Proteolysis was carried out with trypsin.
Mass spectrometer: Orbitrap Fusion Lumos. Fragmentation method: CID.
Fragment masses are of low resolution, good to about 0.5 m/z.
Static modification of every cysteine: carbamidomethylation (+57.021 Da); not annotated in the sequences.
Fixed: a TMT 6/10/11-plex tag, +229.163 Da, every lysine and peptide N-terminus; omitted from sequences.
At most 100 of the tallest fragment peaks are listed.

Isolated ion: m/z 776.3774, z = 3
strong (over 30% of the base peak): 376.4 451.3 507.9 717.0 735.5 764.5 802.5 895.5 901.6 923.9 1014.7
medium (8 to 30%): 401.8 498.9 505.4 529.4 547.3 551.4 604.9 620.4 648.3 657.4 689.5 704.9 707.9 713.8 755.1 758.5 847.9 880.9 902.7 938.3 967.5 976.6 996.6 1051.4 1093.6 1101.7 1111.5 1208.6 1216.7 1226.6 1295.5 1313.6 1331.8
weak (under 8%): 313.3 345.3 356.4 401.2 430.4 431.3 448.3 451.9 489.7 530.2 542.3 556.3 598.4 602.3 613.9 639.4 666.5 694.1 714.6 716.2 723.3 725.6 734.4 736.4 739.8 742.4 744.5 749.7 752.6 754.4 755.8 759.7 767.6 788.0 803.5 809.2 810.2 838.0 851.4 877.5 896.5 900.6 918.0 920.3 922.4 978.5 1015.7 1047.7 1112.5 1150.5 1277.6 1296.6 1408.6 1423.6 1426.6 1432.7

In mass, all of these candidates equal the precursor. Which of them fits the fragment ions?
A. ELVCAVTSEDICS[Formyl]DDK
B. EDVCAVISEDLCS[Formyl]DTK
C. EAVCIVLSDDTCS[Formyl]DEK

It is C, EAVCIVLSDDTCS[Formyl]DEK.

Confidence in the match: probable, 90%
Fragment matches: 376.4: y1; 401.8: b5++; 430.4: b2; 448.3: y5++; 451.3: b6++; 498.9: y6++; 505.4: y2; 507.9: b7++; 529.4: b3; 530.2: b3 iso1; 551.4: b8++; 556.3: y7++; 604.9: y8-H2O++; 613.9: y8++; 620.4: y3; 648.3: y9-H2O++; 657.4: y9++ or b10-H2O++; 666.5: b10++; 689.5: b4; 704.9: y10-H2O++; 707.9: b11-H2O++; 713.8: y10++; 717.0: b11++; 735.5: y4; 736.4: y4 iso1; 802.5: b5; 803.5: b5 iso1; 877.5: y5-H2O; 895.5: y5; 896.5: y5 iso1; 901.6: b6; 902.7: b6 iso1; 967.5: b15-H2O++; 978.5: y6-H2O; 996.6: y6; 1014.7: b7; 1015.7: b7 iso1; 1093.6: y7-H2O; 1101.7: b8; 1111.5: y7; 1112.5: y7 iso1; 1208.6: y8-H2O; 1216.7: b9; 1226.6: y8; 1313.6: y9; 1331.8: b10; 1408.6: y10-H2O; 1426.6: y10; 1432.7: b11